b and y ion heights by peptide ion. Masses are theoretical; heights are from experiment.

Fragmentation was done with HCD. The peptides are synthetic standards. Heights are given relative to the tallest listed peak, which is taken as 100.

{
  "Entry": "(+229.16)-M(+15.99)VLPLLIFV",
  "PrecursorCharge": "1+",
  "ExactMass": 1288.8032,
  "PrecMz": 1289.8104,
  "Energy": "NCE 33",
  "peak_mz": [589.358, 1025.663, 476.274, 912.579, 799.495, 377.206, 1172.731, 814.544, 701.460, 265.155, 686.411],
  "RelativeIntensity": [100.0, 67.0, 52.0, 34.0, 30.0, 29.0, 19.0, 11.0, 10.0, 4.0, 4.0],
  "ion": ["b3", "b7", "b2", "b6", "b5", "b1", "b8", "y7", "y6", "y2", "b4"]
}

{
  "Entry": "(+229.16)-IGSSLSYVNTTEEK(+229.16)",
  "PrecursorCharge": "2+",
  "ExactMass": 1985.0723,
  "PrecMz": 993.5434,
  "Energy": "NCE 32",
  "peak_mz": [376.276, 950.499, 343.254, 774.456, 505.318, 937.519, 1299.663, 687.424, 1036.588, 1049.568, 574.340, 1643.833, 487.308, 836.456, 634.361, 735.409, 1150.631, 1212.631, 1610.811, 1481.769, 400.276, 1412.747, 1251.678, 1499.779, 1586.811, 1352.726],
  "RelativeIntensity": [100.0, 61.5, 51.3, 51.3, 43.6, 41.0, 41.0, 38.5, 38.5, 38.5, 35.9, 35.9, 28.2, 28.2, 23.1, 23.1, 23.1, 23.1, 20.5, 17.9, 15.4, 12.8, 10.3, 10.3, 10.3, 7.7],
  "ion": ["y1", "y6", "b1", "b6", "y2", "b7", "y9", "b5", "b8", "y7", "b4", "y13", "b3", "y5", "y3", "y4", "b9", "y8", "b13", "b12", "b2", "y10", "b10", "y11", "y12", "b11"]
}

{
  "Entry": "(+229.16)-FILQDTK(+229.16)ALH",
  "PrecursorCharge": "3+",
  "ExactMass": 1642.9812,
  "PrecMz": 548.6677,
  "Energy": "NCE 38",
  "peak_mz": [156.077, 688.421, 652.903, 744.963, 490.323, 603.407, 731.465, 377.239, 846.492, 269.161, 399.755, 340.198, 697.456, 798.503, 913.530],
  "RelativeIntensity": [100.0, 74.0, 52.0, 39.0, 35.0, 26.0, 20.0, 16.0, 15.0, 12.0, 7.0, 4.0, 3.0, 2.0, 2.0],
  "ion": ["y1", "b8^2", "b7^2", "b9^2", "b2", "b3", "b4", "b1", "b5", "y2", "y5^2", "y3", "y4", "y5", "y6"]
}

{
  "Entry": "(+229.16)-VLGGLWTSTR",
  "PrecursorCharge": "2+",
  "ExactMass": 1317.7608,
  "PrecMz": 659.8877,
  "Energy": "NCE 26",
  "peak_mz": [990.537, 329.239, 877.453, 442.323, 175.119, 669.450, 855.529, 956.577, 1144.656, 1043.609, 820.431, 499.344, 556.366, 276.167, 363.199],
  "RelativeIntensity": [100.0, 96.0, 58.0, 45.0, 38.0, 34.0, 24.0, 21.0, 19.0, 13.0, 11.0, 7.0, 7.0, 5.0, 5.0],
  "ion": ["y9", "b1", "y8", "b2", "y1", "b5", "b6", "b7", "b9", "b8", "y7", "b3", "b4", "y2", "y3"]
}

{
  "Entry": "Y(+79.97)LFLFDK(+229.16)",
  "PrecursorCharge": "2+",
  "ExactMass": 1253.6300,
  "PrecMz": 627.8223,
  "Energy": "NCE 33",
  "peak_mz": [638.371, 357.121, 491.303, 751.455, 376.276, 504.189, 898.524, 617.273, 376.231, 449.765],
  "RelativeIntensity": [100.0, 61.0, 46.0, 46.0, 37.0, 33.0, 16.0, 4.0, 2.0, 2.0],
  "ion": ["y3", "b2", "y2", "y4", "y1", "b3", "y5", "b4", "y4^2", "y5^2"]
}

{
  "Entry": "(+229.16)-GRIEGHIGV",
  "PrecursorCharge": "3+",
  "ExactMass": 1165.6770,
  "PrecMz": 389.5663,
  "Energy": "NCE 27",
  "peak_mz": [440.254, 440.754, 496.796, 525.306, 175.108, 371.724, 118.086, 288.192, 343.213, 879.500],
  "RelativeIntensity": [100.0, 40.0, 7.0, 7.0, 6.0, 3.0, 2.0, 2.0, 1.0, 1.0],
  "ion": ["b6^2", "y8^2", "b7^2", "b8^2", "y2", "b5^2", "y1", "y3", "b4^2", "b6"]
}

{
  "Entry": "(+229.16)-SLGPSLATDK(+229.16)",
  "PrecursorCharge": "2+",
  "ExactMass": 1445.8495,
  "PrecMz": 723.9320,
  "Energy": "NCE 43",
  "peak_mz": [317.202, 376.276, 430.286, 487.308, 663.387, 592.350, 671.393, 491.303, 784.477, 1017.578, 855.514, 960.556, 1071.588, 776.472, 863.504, 1130.662, 956.561, 584.361],
  "RelativeIntensity": [100.0, 99.0, 41.0, 40.0, 23.0, 20.0, 20.0, 15.0, 13.0, 11.0, 9.0, 9.0, 8.0, 7.0, 4.0, 4.0, 3.0, 2.0],
  "ion": ["b1", "y1", "b2", "b3", "y4", "y3", "b5", "y2", "b6", "y8", "b7", "y7", "b9", "y5", "y6", "y9", "b8", "b4"]
}

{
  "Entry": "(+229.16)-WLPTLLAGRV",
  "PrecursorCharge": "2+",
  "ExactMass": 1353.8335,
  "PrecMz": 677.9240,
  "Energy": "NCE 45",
  "peak_mz": [416.250, 727.434, 529.334, 840.518, 826.515, 939.599, 331.209, 402.246, 515.330, 729.462, 953.602, 274.187],
  "RelativeIntensity": [100.0, 69.0, 66.0, 39.0, 32.0, 12.0, 6.0, 6.0, 6.0, 5.0, 4.0, 2.0],
  "ion": ["b1", "b4", "b2", "b5", "y8", "y9", "y3", "y4", "y5", "y7", "b6", "y2"]
}

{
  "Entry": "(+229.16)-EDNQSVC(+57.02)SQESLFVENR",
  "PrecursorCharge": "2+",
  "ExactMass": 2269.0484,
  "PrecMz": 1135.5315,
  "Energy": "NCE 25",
  "peak_mz": [474.240, 289.162, 716.341, 664.341, 864.457, 175.119, 418.204, 902.442, 1368.621, 359.213, 1406.606, 588.283, 517.273, 993.500, 1208.591, 803.373, 1606.722, 777.425, 1062.472, 1149.504],
  "RelativeIntensity": [100.0, 70.0, 38.0, 34.0, 32.0, 29.0, 27.0, 27.0, 26.0, 25.0, 23.0, 20.0, 17.0, 17.0, 17.0, 14.0, 12.0, 11.0, 10.0, 10.0],
  "ion": ["b2", "y2", "b4", "y5", "y7", "y1", "y3", "b6", "y11", "b1", "b10", "b3", "y4", "y8", "y10", "b5", "b12", "y6", "b7", "b8"]
}

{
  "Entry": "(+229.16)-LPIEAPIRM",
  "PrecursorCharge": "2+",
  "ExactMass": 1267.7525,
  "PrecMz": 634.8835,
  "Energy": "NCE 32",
  "peak_mz": [926.513, 343.254, 587.333, 682.434, 753.471, 560.358, 716.376, 963.608, 516.296, 553.391, 829.460, 463.760, 150.058, 306.159],
  "RelativeIntensity": [100.0, 52.0, 22.0, 19.0, 15.0, 10.0, 5.0, 4.0, 3.0, 3.0, 3.0, 2.0, 1.0, 1.0],
  "ion": ["y8", "b1", "y5", "b4", "b5", "b8^2", "y6", "b7", "y4", "b3", "y7", "y8^2", "y1", "y2"]
}

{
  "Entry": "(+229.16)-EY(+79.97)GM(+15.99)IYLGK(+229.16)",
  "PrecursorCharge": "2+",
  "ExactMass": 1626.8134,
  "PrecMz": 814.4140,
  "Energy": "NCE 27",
  "peak_mz": [433.297, 709.445, 546.381, 359.213, 376.276, 822.529, 919.383, 602.242, 1195.531, 1082.447, 806.299, 1269.615, 1252.552, 659.264, 1026.586, 969.564],
  "RelativeIntensity": [100.0, 55.0, 49.0, 40.0, 34.0, 20.0, 20.0, 18.0, 18.0, 16.0, 11.0, 10.0, 8.0, 7.0, 6.0, 3.0],
  "ion": ["y2", "y4", "y3", "b1", "y1", "y5", "b5", "b2", "b7", "b6", "b4", "y8", "b8", "b3", "y7", "y6"]
}

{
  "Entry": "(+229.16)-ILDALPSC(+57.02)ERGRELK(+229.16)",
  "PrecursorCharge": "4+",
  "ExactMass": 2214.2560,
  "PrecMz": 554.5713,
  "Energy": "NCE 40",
  "peak_mz": [571.365, 642.402, 730.896, 376.276, 487.600, 548.973, 343.254, 755.486, 456.338, 489.360, 625.010, 880.470, 329.880, 682.369, 822.956, 494.317, 618.402, 937.012, 416.266, 525.294, 533.294, 587.316, 638.853, 787.438, 372.894, 558.838, 576.308, 387.755, 426.238, 614.003, 831.525],
  "RelativeIntensity": [100.0, 67.0, 36.0, 20.0, 20.0, 19.0, 15.0, 14.0, 11.0, 8.0, 8.0, 8.0, 7.0, 7.0, 7.0, 6.0, 6.0, 6.0, 5.0, 3.0, 3.0, 3.0, 3.0, 3.0, 2.0, 2.0, 2.0, 1.0, 1.0, 1.0, 1.0],
  "ion": ["b3", "b4", "y10^2", "y1", "y10^3", "y12^3", "b1", "b5", "b2", "y2", "y14^3", "y13^2", "y6^3", "y9^2", "y12^2", "y6^2", "y3", "y14^2", "y5^2", "y11^3", "b12^3", "y13^3", "y8^2", "y11^2", "y7^3", "y7^2", "b13^3", "y4^2", "y8^3", "b14^3", "y5"]
}

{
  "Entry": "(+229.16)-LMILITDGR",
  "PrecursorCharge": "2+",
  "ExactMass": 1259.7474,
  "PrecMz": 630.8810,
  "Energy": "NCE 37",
  "peak_mz": [232.140, 700.463, 587.379, 1029.622, 474.295, 343.254, 918.508, 813.547, 175.119, 674.383, 787.467, 561.299, 914.595, 448.215, 1086.643, 347.167],
  "RelativeIntensity": [100.0, 36.0, 28.0, 26.0, 23.0, 22.0, 18.0, 13.0, 9.0, 8.0, 8.0, 4.0, 4.0, 3.0, 3.0, 2.0],
  "ion": ["y2", "b4", "b3", "b7", "b2", "b1", "y8", "b5", "y1", "y6", "y7", "y5", "b6", "y4", "b8", "y3"]
}

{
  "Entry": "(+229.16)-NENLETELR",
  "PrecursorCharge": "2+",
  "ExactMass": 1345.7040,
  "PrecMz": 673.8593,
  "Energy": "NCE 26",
  "peak_mz": [288.203, 175.119, 1059.516, 518.293, 829.425],
  "RelativeIntensity": [100.0, 50.0, 50.0, 25.0, 25.0],
  "ion": ["y2", "y1", "b7", "y4", "b5"]
}